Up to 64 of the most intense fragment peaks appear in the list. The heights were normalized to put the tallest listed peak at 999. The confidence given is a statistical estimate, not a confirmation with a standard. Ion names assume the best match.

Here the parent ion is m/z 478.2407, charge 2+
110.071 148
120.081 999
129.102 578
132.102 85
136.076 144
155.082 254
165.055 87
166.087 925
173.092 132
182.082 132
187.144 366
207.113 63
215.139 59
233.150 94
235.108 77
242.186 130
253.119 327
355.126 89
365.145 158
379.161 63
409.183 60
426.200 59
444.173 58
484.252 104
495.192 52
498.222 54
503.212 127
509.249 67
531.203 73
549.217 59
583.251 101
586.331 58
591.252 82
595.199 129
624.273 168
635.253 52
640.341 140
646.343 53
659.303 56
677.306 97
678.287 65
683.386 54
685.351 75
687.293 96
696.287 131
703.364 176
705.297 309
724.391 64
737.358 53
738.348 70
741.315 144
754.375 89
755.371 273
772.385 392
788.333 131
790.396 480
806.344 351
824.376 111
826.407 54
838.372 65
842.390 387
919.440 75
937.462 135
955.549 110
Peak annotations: {"y1 +F": 166.087, "y2 +S": 253.119, "y5 +TSG": 498.222, "y8 +KSE": 842.390, "b2 +IK": 242.186, "b6": 646.343, "b7 +G": 703.364, "b8 +S": 790.396, "y2-H2O": 235.108, "y4-H2O": 379.161, "y7-H2O": 696.287, "y8-H2O": 824.376, "b7-H2O": 685.351, "b8-H2O": 772.385, "imm F": 120.081}
Possible sequences:
1) IKSETSGSF, very strong
Formula: C41H66N10O16
Theoretical neutral mass: 954.4658 Da
Explained intensity: 42%
Bond coverage: 6 of 8
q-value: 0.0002
Protein's organism: Homo sapiens
Order taken from the database: S3-E4, T5-S6

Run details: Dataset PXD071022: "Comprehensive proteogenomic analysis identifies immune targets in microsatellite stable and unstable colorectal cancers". Sampled organism(s): Homo sapiens. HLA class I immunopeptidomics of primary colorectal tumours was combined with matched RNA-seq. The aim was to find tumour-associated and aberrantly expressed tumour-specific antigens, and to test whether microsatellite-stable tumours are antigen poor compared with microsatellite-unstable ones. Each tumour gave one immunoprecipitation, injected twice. Experimental condition: material: primary tumor tissue (colon); clinical group: colorectal adenocarcinoma; extract: HLA class I peptides (W6/32 immunoprecipitation). Protease digestion: not performed. Which instrument? Orbitrap Ascend.